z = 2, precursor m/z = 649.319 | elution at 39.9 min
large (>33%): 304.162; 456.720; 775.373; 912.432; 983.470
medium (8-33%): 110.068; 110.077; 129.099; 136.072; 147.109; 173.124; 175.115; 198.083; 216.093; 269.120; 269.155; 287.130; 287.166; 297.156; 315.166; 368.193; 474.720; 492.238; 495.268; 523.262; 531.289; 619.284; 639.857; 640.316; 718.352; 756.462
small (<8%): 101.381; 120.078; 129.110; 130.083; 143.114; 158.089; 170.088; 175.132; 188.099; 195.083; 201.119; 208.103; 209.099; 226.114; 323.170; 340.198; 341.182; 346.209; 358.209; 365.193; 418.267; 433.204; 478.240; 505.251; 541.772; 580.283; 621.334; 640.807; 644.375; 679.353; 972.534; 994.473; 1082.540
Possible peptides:
  GGTVAHGVWEER - 99%
Modified residues: none
Backbone bonds with an ion: 8 of 11
Measured neutral mass: 1296.623 Da
Order taken from the database: G1-T3, E11-R12
Labelled peaks: b4-H2O at 297.156 | y2 at 304.162 | b4 at 315.166 | int(VAHG) at 365.193 | b5-H2O at 368.193 | y3 at 433.204 | y7 2+ at 456.720 | y8 2+ at 492.238 | a6 at 495.268 | b6-H2O at 505.251 | b6 at 523.262 | y9 2+ at 541.772 | b7 at 580.283 | y4 at 619.284 | p-H2O 2+ at 640.316 | p-NH3 2+ at 640.807 | b8 at 679.353 | y5 at 718.352 | y6 at 775.373 | y7 at 912.432 | y8 at 983.470 | b10 at 994.473 | y9 at 1082.540

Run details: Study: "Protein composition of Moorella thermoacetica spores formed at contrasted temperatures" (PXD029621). The material is from Moorella thermoacetica ATCC 39073. Conditions of this sample: strain: ATCC 39073; material: spores; treatment: sporulation at 55 °C; medium: meat liver agar; extract: total spore protein extract. The proteins underwent trypsin digestion. Instrument: Exactive Plus, HCD.